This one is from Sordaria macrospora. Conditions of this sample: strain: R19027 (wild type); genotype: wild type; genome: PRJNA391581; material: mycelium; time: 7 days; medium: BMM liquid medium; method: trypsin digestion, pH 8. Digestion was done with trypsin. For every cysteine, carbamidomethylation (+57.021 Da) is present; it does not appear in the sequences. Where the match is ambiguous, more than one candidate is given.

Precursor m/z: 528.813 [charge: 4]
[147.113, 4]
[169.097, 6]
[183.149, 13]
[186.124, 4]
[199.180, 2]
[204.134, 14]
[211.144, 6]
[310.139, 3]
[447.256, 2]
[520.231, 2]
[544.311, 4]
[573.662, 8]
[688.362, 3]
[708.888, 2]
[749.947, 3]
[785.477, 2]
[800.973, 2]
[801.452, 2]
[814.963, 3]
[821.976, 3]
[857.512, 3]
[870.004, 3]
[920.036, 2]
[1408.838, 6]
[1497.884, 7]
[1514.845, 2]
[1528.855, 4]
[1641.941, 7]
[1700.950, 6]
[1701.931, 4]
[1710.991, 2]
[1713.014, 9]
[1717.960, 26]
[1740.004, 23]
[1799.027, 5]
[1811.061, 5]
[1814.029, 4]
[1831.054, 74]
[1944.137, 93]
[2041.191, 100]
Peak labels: 147.11 y1; 204.13 y2; 447.26 y5; 544.31 y6; 688.36 y8; 801.45 y9; 1408.84 y14; 1717.96 y17; 1831.05 y18; 1944.14 y19; 2041.19 y20; 169.10 b2; 186.12 y2-18; 1700.95 y17-17; 1814.03 y18-17; 183.15 internal-PI-28; 211.14 internal-PI; 310.14 internal-PPD
Candidate peptides:
#1 APILPPDRRPVVISGPSGVGK (99%)
Elemental formula: C95H162N28O26
Intensity explained: 78%
Backbone bonds with an ion: 11 of 20
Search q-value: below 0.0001
From protein: guanylate kinase (SMACR_01050, A0A8S8ZW15)
Location: 21-41
Order not fixed by the main ion series: P5-D7, R8-V12, S14-G15, S17-V19